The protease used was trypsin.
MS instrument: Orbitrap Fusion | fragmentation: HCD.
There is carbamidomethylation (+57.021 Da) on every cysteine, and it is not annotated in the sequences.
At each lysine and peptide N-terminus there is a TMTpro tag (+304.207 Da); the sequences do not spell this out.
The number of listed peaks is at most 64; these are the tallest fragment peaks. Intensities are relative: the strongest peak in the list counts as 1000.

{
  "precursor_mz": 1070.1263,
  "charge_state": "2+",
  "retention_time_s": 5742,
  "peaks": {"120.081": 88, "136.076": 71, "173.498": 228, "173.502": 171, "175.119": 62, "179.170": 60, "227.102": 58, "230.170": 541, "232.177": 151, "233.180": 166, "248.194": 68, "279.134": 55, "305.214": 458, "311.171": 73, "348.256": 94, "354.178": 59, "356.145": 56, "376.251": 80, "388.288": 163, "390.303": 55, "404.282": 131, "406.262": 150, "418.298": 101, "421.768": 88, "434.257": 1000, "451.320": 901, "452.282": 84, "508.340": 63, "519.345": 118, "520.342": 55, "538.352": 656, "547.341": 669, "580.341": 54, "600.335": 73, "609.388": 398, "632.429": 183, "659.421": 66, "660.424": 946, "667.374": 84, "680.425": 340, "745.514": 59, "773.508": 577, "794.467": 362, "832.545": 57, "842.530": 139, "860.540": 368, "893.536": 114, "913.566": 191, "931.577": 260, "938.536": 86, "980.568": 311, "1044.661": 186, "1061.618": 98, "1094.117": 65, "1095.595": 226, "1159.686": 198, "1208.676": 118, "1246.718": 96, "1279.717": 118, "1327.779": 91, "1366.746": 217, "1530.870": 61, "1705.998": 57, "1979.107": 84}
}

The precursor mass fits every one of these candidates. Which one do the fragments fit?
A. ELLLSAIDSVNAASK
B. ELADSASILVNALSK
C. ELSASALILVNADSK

Option A. Matches (b and y ions) = 22 for A, 6 for B and 5 for C.

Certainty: 0.99
Assignments:
451.320: y1 +K
538.352: y2 +S
609.388: y3 +A
680.425: y4 +A
794.467: y5 +N
893.536: y6 +V
980.568: y7 +S
1095.595: y8 +D
1208.676: y9 +I
1279.717: y10 +A
1366.746: y11 +S
1705.998: y14 +LLL
434.257: b1 +E
547.341: b2 +L
660.424: b3 +L
773.508: b4 +L
860.540: b5 +S
931.577: b6 +A
1044.661: b7 +I
1159.686: b8 +D
1246.718: b9 +S
1530.870: b12 +VNA
520.342: y2-H2O
842.530: b5-H2O
913.566: b6-H2O
1327.779: b10-H2O
406.262: a1
519.345: a2
632.429: a3
745.514: a4
832.545: a5
1061.618: p-NH3^2+
305.214: tag ion